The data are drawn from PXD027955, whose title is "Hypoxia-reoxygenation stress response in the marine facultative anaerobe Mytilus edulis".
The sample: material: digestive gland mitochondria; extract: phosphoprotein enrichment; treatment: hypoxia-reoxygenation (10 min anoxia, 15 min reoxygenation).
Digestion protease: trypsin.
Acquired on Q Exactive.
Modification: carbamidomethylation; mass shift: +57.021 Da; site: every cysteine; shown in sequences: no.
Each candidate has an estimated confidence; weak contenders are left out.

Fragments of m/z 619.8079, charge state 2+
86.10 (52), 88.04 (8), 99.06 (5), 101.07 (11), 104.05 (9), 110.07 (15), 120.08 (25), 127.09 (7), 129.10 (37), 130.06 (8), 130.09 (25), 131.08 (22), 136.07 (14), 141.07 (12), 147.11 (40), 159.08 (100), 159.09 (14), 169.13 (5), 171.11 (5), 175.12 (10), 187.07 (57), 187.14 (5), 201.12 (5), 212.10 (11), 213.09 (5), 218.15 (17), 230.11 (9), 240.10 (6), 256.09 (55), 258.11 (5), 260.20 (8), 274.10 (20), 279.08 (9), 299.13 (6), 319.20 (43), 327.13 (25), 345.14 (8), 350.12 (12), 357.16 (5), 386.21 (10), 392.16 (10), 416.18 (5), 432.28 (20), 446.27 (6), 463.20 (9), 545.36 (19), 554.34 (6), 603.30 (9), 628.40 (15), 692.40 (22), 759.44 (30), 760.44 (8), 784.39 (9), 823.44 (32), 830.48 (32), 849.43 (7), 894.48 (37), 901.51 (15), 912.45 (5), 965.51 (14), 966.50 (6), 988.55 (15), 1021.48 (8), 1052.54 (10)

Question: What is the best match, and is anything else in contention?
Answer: DASAAMM[Oxidation]LLTAK
Estimated confidence: 0.98

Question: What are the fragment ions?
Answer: 86.10 (L/I immonium), 88.04 (a1), 104.05 (M immonium), 129.10 (y1-H2O), 130.09 (y1-NH3), 147.11 (y1), 159.08 (a2), 187.07 (b2), 201.12 (y2-NH3), 212.10 (ASA-H2O internal), 218.15 (y2), 230.11 (ASA internal), 256.09 (b3-H2O), 274.10 (b3), 279.08 (MM[Oxidation] internal), 319.20 (y3), 327.13 (b4-H2O), 345.14 (b4), 350.12 (AMM[Oxidation] internal), 392.16 (MM[Oxidation]L internal), 416.18 (b5), 432.28 (y4), 463.20 (AMM[Oxidation]L internal), 545.36 (y5), 628.40 (y6-CH4SO), 692.40 (y6), 759.44 (y7-CH4SO), 823.44 (y7), 830.48 (y8-CH4SO), 894.48 (y8), 901.51 (y9-CH4SO), 965.51 (y9), 988.55 (y10-CH4SO), 1052.54 (y10)
Likely interfering peptide: TRQPVSDQPMQALGDFVHQYR, charge 4, m/z 619.05; its peaks: 175.12 (y1), 386.21 (b3), 603.30 (y4), 784.39 (b7), 849.43 (y6), 912.45 (b8), 1021.48 (y8)